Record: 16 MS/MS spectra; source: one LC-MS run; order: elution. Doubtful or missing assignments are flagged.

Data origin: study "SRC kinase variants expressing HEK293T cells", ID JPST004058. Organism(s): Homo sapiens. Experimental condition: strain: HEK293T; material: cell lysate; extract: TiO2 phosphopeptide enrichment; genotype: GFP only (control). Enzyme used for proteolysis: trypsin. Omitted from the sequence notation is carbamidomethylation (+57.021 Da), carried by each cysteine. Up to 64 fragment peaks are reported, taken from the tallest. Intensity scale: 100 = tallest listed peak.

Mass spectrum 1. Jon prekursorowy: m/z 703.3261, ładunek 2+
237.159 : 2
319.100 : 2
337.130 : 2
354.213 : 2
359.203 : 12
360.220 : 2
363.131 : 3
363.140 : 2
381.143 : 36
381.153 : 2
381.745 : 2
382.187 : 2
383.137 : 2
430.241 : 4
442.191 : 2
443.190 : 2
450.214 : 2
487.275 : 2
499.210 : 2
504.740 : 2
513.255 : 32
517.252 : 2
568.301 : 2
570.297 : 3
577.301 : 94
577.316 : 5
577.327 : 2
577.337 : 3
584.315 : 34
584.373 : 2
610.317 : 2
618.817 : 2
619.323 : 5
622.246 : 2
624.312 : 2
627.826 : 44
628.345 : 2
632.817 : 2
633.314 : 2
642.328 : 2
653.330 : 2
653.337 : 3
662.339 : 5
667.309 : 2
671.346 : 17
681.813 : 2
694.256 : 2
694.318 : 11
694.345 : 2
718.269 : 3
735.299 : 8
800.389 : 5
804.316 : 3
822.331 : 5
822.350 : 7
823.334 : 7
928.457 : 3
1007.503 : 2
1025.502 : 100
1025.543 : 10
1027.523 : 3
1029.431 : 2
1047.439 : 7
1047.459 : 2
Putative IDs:
* LGPPDVY(ph)PQDPK | 0.60
What each peak is: 584.315 y5 | 694.318 parent-H2O^2+ | 822.350 b7 | 1029.431 b9-H2O | 1047.459 b9

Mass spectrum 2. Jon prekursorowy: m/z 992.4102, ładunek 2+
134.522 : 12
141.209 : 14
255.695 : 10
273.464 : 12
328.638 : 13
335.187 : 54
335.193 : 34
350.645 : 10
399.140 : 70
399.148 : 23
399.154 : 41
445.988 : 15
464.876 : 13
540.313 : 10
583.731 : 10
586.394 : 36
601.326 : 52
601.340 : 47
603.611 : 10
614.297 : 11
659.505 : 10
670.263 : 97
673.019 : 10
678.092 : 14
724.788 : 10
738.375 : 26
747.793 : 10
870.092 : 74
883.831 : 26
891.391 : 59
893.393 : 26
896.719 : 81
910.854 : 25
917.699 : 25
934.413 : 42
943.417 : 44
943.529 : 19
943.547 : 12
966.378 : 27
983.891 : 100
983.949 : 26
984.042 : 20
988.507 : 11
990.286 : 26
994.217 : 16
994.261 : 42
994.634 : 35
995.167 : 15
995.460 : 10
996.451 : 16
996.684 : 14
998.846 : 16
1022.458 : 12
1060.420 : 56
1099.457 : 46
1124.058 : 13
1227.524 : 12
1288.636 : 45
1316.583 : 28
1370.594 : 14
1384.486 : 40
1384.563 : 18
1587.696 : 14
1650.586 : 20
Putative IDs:
* THCVGDSQSSASS(ph)PPATSK | 0.35
* THCVGDSQSSAS(ph)SPPATSK | 0.25
* THCVGDSQSS(ph)ASSPPATSK | 0.20
* THCVGDSQS(ph)SASSPPATSK | 0.10
What each peak is for the leading candidate: 335.193 y3 | 399.148 b3 | 670.263 b6 | 910.854 b18-NH3^2+ | 943.417 parent-H3PO4^2+ | 983.891 parent-NH3^2+ | 1099.457 y11 | 1227.524 y12 | 1384.486 b13

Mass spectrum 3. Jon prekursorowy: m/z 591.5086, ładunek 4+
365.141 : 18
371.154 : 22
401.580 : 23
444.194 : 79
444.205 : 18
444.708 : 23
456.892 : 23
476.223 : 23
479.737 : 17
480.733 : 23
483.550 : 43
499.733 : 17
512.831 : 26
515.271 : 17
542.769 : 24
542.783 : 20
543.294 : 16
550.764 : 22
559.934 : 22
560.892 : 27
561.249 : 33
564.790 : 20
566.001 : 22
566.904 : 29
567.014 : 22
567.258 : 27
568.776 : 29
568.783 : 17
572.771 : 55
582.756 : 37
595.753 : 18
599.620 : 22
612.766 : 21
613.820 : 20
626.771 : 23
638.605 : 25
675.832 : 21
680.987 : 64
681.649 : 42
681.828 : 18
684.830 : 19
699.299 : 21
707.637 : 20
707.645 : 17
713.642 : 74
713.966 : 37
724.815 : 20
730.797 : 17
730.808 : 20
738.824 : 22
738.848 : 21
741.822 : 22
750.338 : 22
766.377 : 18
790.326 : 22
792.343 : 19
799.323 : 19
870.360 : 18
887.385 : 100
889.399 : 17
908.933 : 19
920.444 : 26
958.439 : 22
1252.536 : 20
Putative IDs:
* SHPETLTHTAS(ph)PHPGGAEEGDR | 0.85
What each peak is: 444.194 y9^2+ | 561.249 y11^2+ | 566.904 y16^3+ | 567.014 parent-H3PO4^4+ | 572.771 b11-H3PO4^2+ | 595.753 y12-H3PO4^2+ | 612.766 b11-H2O^2+ | 713.642 y20^3+ | 730.797 y14^2+ | 738.824 b13^2+ | 750.338 y15-H3PO4^2+ | 766.377 b7 | 790.326 y8 | 799.323 y15^2+ | 870.360 y9-NH3 | 887.385 y9

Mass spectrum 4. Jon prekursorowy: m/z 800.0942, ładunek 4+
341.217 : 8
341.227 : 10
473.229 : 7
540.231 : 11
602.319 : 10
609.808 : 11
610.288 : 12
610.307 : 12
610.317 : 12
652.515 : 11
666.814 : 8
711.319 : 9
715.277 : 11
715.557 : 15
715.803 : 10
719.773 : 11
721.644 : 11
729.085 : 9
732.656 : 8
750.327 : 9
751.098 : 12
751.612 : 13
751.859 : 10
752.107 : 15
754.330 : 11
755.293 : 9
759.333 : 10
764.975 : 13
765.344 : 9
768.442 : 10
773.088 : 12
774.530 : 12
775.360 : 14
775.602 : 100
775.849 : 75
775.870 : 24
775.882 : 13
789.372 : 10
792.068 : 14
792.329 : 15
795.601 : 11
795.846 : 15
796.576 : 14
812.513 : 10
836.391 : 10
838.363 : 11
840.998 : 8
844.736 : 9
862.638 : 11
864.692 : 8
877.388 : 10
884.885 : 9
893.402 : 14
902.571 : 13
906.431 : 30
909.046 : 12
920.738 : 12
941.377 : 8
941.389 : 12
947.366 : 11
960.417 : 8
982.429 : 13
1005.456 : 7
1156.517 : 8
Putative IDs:
* DAASKPS(ph)GEGSFSKPGDGGS(ph)PSKPSDHEPPK | 0.20
* DAASKPSGEGS(ph)FSKPGDGGS(ph)PSKPSDHEPPK | 0.15
* DAASKPSGEGSFS(ph)KPGDGGS(ph)PSKPSDHEPPK | 0.15
* DAAS(ph)KPSGEGSFSKPGDGGS(ph)PSKPSDHEPPK | 0.10
What each peak is for the leading candidate: 341.217 y3 | 473.229 b5 | 609.808 y11^2+ | 610.307 y11^2+ 13C | 750.327 y14^2+ | 775.602 parent-H3PO4^4+ | 775.849 parent-H3PO4^4+ 13C | 792.329 b16^2+ | 795.601 parent-H2O^4+ | 795.846 parent-NH3^4+ | 884.885 y17^2+ | 906.431 y8 | 909.046 y26^3+ | 941.389 b20-H3PO4^2+

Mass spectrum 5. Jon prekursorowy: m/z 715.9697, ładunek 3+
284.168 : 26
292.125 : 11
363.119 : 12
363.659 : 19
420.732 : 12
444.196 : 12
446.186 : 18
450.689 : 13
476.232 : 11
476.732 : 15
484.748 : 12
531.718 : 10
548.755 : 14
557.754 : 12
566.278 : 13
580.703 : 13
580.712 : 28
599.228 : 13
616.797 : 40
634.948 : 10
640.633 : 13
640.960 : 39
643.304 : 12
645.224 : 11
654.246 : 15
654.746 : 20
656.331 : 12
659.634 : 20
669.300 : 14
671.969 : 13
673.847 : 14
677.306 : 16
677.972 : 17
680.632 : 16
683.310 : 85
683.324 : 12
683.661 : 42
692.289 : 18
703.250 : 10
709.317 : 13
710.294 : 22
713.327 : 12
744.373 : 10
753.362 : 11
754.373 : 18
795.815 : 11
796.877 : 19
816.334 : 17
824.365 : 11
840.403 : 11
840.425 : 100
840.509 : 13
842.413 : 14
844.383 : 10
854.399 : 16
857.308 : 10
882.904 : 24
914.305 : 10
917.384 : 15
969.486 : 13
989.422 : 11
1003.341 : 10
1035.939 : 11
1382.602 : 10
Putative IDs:
* AGSS(ph)GNSCITYQPSVSGEHK | 0.45
* AGS(ph)SGNSCITYQPSVSGEHK | 0.40
What each peak is for the leading candidate: 284.168 y2 | 476.232 y9-NH3^2+ | 484.748 y9^2+ | 557.754 y10-NH3^2+ | 566.278 y10^2+ | 616.797 y11^2+ | 656.331 y6 | 683.310 parent-H3PO4^3+ | 692.289 y19^3+ | 703.250 b8-H3PO4 | 710.294 parent-NH3^3+ | 753.362 y13^2+ | 796.877 y14^2+ | 816.334 b9-H3PO4 | 840.425 y8 | 914.305 b9 | 917.384 b10-H3PO4

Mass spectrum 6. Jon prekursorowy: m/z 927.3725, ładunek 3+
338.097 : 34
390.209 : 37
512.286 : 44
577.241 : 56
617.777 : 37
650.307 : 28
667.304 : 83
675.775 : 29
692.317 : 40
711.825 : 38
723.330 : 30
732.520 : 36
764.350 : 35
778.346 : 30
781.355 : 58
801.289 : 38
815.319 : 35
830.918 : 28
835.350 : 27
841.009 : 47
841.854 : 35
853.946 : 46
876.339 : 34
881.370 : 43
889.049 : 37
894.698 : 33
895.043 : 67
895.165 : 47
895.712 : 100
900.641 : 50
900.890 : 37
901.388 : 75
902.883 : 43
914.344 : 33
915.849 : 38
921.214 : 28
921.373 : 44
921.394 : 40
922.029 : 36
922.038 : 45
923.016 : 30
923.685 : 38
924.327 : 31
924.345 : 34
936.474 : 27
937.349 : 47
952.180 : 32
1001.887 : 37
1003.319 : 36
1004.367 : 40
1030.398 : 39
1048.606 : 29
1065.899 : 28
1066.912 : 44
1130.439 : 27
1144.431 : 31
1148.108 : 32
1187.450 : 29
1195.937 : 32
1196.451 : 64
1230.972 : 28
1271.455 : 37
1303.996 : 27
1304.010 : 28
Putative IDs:
* KLS(ph)SNCSGVEGDVTDEDEGAEMSQR | 0.30
* KLSS(ph)NCSGVEGDVTDEDEGAEMSQR | 0.30
* KLSSNCSGVEGDVT(ph)DEDEGAEMSQR | 0.20
* KLSSNCS(ph)GVEGDVTDEDEGAEMSQR | 0.10
What each peak is for the leading candidate: 390.209 y3 | 512.286 b5-H3PO4 | 778.346 y7 | 815.319 b15^2+ | 894.698 parent-H3PO4^3+ | 914.344 b8 | 921.373 parent-H2O^3+ | 937.349 b17^2+ | 1001.887 b18^2+ | 1030.398 b19^2+ | 1065.899 b20^2+ | 1130.439 b21^2+ | 1187.450 b22-NH3^2+ | 1195.937 b22^2+ | 1230.972 b23-NH3^2+

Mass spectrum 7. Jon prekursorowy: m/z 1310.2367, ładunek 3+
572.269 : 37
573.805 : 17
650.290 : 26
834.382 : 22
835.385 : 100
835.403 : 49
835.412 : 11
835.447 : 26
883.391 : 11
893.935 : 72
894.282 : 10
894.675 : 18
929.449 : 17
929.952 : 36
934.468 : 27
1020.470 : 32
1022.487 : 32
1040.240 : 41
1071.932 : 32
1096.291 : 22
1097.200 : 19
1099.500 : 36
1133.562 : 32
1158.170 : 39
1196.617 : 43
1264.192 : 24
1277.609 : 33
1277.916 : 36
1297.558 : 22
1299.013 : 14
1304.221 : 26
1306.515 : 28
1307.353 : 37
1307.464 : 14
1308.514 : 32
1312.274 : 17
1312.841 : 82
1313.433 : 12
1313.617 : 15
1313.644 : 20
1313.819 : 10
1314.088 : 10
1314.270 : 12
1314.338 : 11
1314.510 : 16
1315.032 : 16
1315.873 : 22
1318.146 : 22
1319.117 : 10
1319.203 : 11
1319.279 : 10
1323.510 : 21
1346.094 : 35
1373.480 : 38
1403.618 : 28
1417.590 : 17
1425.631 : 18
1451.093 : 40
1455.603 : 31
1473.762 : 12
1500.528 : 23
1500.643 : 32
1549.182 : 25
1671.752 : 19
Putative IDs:
* AETASQSQRS(ph)PISDNSGCDAPGNSNPSLSVPSSAESEK | 0.20
* AETASQSQRSPISDNS(ph)GCDAPGNSNPSLSVPSSAESEK | 0.10
* AETASQSQRSPIS(ph)DNSGCDAPGNSNPSLSVPSSAESEK | 0.10
* AETAS(ph)QSQRSPISDNSGCDAPGNSNPSLSVPSSAESEK | 0.10
What each peak is for the leading candidate: 650.290 y6 | 834.382 y8 | 893.935 y18^2+ | 929.449 y19^2+ | 929.952 y19^2+ 13C | 1020.470 y10 | 1071.932 b20^2+ | 1133.562 y11 | 1304.221 parent-H2O^3+ | 1306.515 b25^2+ | 1671.752 y17-H2O

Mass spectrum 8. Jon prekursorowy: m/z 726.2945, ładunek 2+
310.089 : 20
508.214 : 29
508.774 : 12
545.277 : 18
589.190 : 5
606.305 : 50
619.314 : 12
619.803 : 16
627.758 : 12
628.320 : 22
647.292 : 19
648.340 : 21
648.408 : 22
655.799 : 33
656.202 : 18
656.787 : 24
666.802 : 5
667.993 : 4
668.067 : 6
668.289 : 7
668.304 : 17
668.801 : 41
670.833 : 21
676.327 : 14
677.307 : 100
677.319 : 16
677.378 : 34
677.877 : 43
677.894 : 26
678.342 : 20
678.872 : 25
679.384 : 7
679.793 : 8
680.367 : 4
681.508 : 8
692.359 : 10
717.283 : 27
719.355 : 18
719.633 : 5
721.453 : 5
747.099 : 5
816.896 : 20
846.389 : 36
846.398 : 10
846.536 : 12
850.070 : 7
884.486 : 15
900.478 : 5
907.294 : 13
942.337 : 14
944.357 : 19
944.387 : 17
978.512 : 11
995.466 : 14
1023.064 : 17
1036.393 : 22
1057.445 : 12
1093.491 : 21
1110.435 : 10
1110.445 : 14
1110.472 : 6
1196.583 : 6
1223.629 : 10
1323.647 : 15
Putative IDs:
* RGPSFMTS(ph)PS(ph)PK | 0.85
* RGPSFMT(ph)SPS(ph)PK | 0.05
What each peak is for the leading candidate: 508.214 y4 | 545.277 b5 | 676.327 b6 | 677.307 parent-H3PO4^2+ | 717.283 parent-H2O^2+ | 846.389 b8-H3PO4 | 907.294 y7 | 944.357 b8 | 1110.445 b10-H3PO4

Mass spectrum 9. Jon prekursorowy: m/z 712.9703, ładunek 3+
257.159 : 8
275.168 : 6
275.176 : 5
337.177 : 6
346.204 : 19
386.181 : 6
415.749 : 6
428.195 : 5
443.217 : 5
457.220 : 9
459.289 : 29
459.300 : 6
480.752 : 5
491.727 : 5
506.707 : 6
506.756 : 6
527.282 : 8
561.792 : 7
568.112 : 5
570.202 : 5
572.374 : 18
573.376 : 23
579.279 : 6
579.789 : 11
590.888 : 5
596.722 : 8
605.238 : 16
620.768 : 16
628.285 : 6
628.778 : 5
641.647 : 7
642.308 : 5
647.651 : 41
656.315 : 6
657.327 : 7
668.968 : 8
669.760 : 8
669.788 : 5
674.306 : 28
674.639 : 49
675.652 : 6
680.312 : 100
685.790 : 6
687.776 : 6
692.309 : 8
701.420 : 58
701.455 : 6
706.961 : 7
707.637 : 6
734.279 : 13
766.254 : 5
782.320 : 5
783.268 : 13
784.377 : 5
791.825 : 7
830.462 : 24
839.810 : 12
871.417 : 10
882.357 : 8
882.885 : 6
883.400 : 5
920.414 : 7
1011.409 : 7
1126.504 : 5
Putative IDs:
* S(ph)LKESEQES(ph)EEEILAQK | 0.75
* SLKES(ph)EQES(ph)EEEILAQK | 0.25
What each peak is for the leading candidate: 257.159 y2-H2O | 275.168 y2 | 346.204 y3 | 457.220 b8-H3PO4^2+ | 459.289 y4 | 527.282 b5-H3PO4 | 572.374 y5 | 579.279 y10-H3PO4^2+ | 605.238 b10-H3PO4^2+ | 628.285 y10^2+ | 656.315 b6-H3PO4 | 669.760 b11-H3PO4^2+ | 680.312 parent-H3PO4^3+ | 692.309 y11^2+ | 701.420 y6 | 706.961 parent-H2O^3+ | 734.279 b12-H3PO4^2+ | 783.268 b12^2+ | 784.377 b7-H3PO4 | 791.825 y13-NH3^2+ | 830.462 y7 | 839.810 b13^2+ | 882.357 b7 | 882.885 b15-H3PO4^2+ | 920.414 y15-NH3^2+ | 1011.409 b8 | 1126.504 y9

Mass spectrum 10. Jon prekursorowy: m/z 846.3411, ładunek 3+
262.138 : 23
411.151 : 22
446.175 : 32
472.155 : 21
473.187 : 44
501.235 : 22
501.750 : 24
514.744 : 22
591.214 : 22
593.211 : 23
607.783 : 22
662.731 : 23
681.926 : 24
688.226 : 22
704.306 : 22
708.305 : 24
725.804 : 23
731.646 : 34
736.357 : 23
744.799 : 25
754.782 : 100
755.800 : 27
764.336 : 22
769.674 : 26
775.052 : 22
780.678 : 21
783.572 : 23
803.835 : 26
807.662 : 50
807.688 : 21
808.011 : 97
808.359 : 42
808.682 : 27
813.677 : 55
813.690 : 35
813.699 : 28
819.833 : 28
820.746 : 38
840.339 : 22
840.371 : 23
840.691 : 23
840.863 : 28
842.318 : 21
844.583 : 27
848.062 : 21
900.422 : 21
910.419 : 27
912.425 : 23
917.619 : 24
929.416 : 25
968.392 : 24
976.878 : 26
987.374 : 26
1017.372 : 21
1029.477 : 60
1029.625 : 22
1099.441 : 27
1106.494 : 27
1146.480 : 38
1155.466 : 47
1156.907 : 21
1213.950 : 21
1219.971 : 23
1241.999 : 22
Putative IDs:
* VEEDLKADEPSS(ph)EES(ph)DLEIDK | 0.65
* VEEDLKADEPS(ph)SEES(ph)DLEIDK | 0.25
What each peak is for the leading candidate: 262.138 y2 | 473.187 b4 | 662.731 y10^2+ | 754.782 y12^2+ | 813.677 parent-H3PO4^3+ | 819.833 b14^2+ | 840.339 parent-H2O^3+ | 900.422 b8 | 968.392 b17-H3PO4^2+ | 1017.372 b17^2+ | 1029.477 b9

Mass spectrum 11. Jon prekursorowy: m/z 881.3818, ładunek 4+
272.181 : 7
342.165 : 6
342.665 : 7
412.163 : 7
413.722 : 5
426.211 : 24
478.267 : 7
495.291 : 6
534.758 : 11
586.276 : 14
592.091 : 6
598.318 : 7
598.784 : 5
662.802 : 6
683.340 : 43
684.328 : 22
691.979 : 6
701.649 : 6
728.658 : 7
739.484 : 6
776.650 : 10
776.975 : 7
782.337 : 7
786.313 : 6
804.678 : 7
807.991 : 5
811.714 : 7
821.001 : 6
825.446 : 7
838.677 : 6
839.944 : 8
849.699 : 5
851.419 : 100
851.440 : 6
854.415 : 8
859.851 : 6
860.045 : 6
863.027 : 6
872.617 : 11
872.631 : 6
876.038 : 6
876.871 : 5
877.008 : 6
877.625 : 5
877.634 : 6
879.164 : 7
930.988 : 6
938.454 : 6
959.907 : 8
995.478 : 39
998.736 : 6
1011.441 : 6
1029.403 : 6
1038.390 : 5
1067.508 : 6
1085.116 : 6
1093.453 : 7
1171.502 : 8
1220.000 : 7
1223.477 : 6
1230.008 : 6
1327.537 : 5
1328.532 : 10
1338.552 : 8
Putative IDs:
* QVLTAPGSAGQPRS(ph)EDEDS(ph)LEEAGSPAPGPCPR | 0.25
* QVLT(ph)APGSAGQPRSEDEDS(ph)LEEAGSPAPGPCPR | 0.20
* QVLT(ph)APGSAGQPRS(ph)EDEDSLEEAGSPAPGPCPR | 0.15
* QVLT(ph)APGS(ph)AGQPRSEDEDSLEEAGSPAPGPCPR | 0.10
What each peak is for the leading candidate: 342.165 y6^2+ | 412.163 internal PGPC | 426.211 y8^2+ | 495.291 b5-H2O | 586.276 y5 | 662.802 y13^2+ | 683.340 y6 | 825.446 b9 | 851.419 y8 | 876.871 parent-H2O^4+ | 938.454 y9 | 959.907 b18^2+ | 995.478 y10 | 1038.390 y19-NH3^2+ | 1220.000 b22-H2O^2+ | 1327.537 b25-H2O^2+

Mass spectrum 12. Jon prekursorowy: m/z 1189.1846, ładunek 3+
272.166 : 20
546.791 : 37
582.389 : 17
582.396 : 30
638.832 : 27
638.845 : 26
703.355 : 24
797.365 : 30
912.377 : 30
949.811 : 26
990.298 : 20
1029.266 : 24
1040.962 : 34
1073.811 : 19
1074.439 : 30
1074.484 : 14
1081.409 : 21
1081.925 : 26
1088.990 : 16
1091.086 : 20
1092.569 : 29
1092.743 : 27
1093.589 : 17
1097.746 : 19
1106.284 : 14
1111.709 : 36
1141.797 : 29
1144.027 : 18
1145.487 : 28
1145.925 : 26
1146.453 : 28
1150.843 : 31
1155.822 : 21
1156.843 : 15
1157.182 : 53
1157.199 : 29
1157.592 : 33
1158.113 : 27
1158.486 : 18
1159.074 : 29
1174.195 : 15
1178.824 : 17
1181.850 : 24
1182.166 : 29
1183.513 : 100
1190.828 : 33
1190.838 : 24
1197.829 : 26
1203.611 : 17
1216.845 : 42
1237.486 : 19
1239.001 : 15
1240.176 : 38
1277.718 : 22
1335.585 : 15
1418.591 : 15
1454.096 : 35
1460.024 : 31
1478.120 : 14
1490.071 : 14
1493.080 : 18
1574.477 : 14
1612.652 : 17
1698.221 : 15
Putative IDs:
* QVLLKPQVS(ph)EDDDDS(ph)DTDEPSPPPASGAATPAR | 0.35
* QVLLKPQVS(ph)EDDDDSDT(ph)DEPSPPPASGAATPAR | 0.15
* QVLLKPQVSEDDDDS(ph)DT(ph)DEPSPPPASGAATPAR | 0.05
What each peak is for the leading candidate: 546.791 y12^2+ | 582.396 b5 | 638.832 y14^2+ | 703.355 y15^2+ | 1092.569 y12 | 1183.513 parent-NH3^3+ | 1237.486 b21^2+ | 1418.591 b25^2+

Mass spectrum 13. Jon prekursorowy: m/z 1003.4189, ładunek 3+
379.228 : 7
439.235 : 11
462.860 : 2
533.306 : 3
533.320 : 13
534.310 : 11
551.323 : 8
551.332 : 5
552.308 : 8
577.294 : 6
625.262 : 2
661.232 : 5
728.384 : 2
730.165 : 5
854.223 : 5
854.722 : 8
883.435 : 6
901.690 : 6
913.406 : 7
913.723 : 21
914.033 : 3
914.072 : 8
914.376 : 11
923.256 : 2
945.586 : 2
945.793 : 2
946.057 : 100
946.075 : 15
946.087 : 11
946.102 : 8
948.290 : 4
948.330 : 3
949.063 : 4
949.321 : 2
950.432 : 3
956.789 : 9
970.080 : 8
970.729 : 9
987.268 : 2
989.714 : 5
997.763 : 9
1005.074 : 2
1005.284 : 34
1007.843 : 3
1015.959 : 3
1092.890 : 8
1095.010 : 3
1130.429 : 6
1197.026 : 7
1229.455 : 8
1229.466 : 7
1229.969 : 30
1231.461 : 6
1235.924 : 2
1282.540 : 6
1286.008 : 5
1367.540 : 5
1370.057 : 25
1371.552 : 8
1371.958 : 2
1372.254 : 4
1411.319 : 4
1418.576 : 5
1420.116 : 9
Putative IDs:
* TAPPALPTGYDSEEEEESRPMS(ph)YDEK | 0.25
* TAPPALPTGYDSEEEEESRPMSY(ph)DEK | 0.20
* TAPPALPTGYDSEEEEES(ph)RPMSYDEK | 0.05
* TAPPALPTGY(ph)DSEEEEESRPMSYDEK | 0.05
What each peak is for the leading candidate: 533.306 b6-H2O | 551.323 b6 | 946.057 y24^3+ | 949.321 y7 | 1092.890 y17-H2O^2+ | 1130.429 y18^2+ | 1229.466 y20^2+ | 1286.008 y21^2+ | 1370.057 y23^2+ | 1418.576 y24^2+

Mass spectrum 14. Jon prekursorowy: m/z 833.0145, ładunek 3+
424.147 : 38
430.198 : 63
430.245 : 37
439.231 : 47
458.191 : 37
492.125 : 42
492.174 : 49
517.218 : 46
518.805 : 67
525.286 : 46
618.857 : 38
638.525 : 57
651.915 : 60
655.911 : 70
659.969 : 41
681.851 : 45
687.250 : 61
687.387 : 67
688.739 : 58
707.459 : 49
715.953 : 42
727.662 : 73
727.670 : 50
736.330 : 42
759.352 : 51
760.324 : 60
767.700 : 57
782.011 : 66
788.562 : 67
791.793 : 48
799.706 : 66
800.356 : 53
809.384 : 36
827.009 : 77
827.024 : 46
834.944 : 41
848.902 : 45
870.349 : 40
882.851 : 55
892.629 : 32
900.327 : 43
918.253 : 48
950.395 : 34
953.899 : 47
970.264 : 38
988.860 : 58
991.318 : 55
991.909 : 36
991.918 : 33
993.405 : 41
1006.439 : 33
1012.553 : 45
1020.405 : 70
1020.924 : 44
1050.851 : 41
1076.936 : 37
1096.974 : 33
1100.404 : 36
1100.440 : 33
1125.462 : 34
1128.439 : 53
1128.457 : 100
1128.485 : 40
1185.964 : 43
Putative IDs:
* GPSSEGPEEEDGEGFSFKYS(ph)PGK | 0.25
* GPSSEGPEEEDGEGFSFKY(ph)SPGK | 0.25
* GPSSEGPEEEDGEGFS(ph)FKYSPGK | 0.05
What each peak is for the leading candidate: 458.191 b5 | 759.352 y6 | 800.356 parent-H3PO4^3+ | 827.009 parent-H2O^3+ | 870.349 b9 | 991.909 y17^2+ | 1020.405 y18^2+ | 1128.457 y20^2+

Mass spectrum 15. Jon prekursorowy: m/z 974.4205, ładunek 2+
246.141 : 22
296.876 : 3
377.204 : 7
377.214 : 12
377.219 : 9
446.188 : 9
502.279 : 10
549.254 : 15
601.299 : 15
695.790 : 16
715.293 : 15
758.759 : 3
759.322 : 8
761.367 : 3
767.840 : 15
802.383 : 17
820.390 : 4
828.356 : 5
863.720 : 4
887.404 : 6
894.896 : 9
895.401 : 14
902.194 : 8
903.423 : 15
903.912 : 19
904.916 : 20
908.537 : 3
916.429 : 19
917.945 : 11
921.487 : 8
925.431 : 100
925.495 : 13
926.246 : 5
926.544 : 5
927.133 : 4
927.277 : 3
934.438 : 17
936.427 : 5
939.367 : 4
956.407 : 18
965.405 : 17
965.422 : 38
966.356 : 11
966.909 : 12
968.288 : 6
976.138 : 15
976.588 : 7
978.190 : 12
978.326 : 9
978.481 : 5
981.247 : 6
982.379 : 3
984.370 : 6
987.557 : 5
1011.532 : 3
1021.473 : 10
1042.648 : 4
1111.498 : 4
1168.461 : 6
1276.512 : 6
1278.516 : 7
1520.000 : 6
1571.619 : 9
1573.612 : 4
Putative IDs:
* AMLDQLMGTS(ph)RDGDTTR | 0.70
* AMLDQLMGT(ph)SRDGDTTR | 0.20
What each peak is for the leading candidate: 377.214 y3 | 759.322 y13^2+ | 802.383 y7-H2O | 820.390 y7 | 925.431 parent-H3PO4^2+ | 965.405 parent-H2O^2+ | 1571.619 b14

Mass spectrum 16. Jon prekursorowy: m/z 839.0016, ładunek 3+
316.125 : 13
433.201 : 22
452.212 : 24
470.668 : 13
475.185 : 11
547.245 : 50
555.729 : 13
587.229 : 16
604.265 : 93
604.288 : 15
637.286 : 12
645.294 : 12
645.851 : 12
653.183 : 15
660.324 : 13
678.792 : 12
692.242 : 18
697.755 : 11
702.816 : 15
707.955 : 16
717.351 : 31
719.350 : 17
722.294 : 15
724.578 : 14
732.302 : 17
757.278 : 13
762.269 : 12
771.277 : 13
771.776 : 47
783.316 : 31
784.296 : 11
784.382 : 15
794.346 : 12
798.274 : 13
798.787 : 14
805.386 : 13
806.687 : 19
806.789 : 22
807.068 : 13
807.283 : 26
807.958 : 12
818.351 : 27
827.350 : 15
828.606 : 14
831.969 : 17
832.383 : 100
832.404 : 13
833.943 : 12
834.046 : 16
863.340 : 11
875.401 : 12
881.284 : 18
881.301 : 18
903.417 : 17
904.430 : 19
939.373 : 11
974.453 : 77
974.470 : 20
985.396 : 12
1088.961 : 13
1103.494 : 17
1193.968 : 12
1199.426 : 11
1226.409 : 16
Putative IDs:
* SAS(ph)PDDDLGSSNWEAADLGNEER | 0.60
* S(ph)ASPDDDLGSSNWEAADLGNEER | 0.20
* SASPDDDLGSS(ph)NWEAADLGNEER | 0.10
* SASPDDDLGS(ph)SNWEAADLGNEER | 0.10
What each peak is for the leading candidate: 433.201 y3 | 452.212 y8^2+ | 547.245 y4 | 604.265 y5 | 645.294 y11^2+ | 653.183 b6 | 717.351 y6 | 783.316 b8-H3PO4 | 832.383 y7 | 881.284 b8 | 903.417 y8 | 974.453 y9 | 1103.494 y10 | 1226.409 b12